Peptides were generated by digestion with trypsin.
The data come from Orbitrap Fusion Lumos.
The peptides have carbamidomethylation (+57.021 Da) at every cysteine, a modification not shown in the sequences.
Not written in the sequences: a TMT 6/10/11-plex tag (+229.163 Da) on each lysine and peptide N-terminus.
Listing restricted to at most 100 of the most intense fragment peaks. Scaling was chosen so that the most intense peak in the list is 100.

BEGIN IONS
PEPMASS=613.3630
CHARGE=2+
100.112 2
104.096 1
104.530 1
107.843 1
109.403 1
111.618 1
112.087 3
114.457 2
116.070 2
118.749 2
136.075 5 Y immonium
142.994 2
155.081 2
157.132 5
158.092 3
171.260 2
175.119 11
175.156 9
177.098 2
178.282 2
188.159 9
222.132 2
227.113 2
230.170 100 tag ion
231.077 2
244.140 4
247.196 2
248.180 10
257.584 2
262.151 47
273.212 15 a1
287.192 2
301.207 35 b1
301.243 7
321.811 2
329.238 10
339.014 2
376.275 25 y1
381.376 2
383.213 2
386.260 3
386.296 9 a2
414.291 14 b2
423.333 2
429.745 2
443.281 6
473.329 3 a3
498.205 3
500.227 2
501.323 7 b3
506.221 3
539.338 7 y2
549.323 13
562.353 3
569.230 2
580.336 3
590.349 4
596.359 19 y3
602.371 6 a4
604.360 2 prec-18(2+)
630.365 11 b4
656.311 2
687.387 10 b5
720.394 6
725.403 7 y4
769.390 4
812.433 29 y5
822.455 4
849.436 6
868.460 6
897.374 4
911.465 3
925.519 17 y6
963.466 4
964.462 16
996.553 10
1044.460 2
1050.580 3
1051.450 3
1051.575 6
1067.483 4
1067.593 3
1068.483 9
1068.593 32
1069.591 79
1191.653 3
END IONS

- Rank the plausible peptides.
  AISEGYK
Estimated confidence: secure, 99%
Other candidates: none